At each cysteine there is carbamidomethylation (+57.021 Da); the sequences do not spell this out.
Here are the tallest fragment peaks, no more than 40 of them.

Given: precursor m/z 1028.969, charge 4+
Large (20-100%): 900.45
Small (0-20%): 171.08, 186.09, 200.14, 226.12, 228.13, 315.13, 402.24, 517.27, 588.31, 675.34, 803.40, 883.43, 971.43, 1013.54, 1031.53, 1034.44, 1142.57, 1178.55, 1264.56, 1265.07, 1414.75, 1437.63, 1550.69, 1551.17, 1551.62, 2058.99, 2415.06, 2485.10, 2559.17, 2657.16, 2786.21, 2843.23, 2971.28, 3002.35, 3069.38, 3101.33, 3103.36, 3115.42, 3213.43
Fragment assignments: internal-GQ at 186.09 | a_2 at 200.14 | internal-PQ at 226.12 | b_2 at 228.13 | internal-EGQ at 315.13 | y_3 at 402.24 | y_4 at 517.27 | y_5 at 588.31 | y_6 at 675.34 | y_7 at 803.40 | y_8-NH3 at 883.43 | y_8 at 900.45 | b_8 at 971.43 | y_9 at 1013.54 | y_10 at 1142.57 | b_21 2+ at 1264.56 | b_22-H3PO4 at 2559.17 | b_22 at 2657.16 | b_23 at 2786.21 | b_24 at 2843.23 | b_25 at 2971.28 | b_26-H3PO4 at 3002.35 | b_27-H3PO4 at 3115.42 | b_27 at 3213.43
Proposed peptides:
#1 NLEEEENLGKGEYQESLRS(ph)LEEEGQELPQSADVQR (prob. 0.35)
#2 NLEEEENLGKGEYQES(ph)LRSLEEEGQELPQSADVQR (prob. 0.35)
#3 NLEEEENLGKGEY(ph)QESLRSLEEEGQELPQSADVQR (prob. 0.15)
The fragments leave the site open.
Neutral mass: 4111.847 Da

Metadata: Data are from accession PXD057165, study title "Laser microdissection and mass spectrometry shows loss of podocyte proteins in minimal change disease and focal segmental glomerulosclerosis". Organism: Homo sapiens. Sample conditions: material: kidney glomeruli (laser-microdissected, FFPE biopsy); clinical group: membranous nephropathy. The proteins underwent trypsin digestion. Data acquired on Q Exactive.